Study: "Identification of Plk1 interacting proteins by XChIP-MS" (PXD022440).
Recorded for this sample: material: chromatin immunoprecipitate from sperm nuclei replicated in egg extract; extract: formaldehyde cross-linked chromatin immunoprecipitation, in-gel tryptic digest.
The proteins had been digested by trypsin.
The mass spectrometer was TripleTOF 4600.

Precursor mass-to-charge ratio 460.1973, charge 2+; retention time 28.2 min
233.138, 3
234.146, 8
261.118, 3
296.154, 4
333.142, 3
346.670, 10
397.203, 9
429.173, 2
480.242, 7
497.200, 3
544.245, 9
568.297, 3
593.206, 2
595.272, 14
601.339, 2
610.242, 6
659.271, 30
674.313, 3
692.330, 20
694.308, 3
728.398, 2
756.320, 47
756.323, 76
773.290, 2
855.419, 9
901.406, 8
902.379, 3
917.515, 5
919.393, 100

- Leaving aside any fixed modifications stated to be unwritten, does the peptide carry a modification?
  Modified: yes (oxidation on M4).

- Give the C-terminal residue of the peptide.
  K = lysine.

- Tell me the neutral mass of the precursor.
  In daltons, 918.380, from (m/z − 1.00728) × 2.

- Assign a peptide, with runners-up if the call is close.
  YPDM(ox)YSK (confidence 0.99)

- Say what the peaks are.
  m/z 234.146: y2
m/z 261.118: b2
m/z 397.203: y3
m/z 544.245: y4
m/z 595.272: y5-CH4SO
m/z 659.271: y5
m/z 692.330: y6-CH4SO
m/z 756.323: y6
m/z 773.290: b6
m/z 919.393: prec

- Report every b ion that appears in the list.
  b2 and b6.

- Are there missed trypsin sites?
  The peptide contains none.

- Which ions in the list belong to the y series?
  y2, y3, y4, y5 and y6.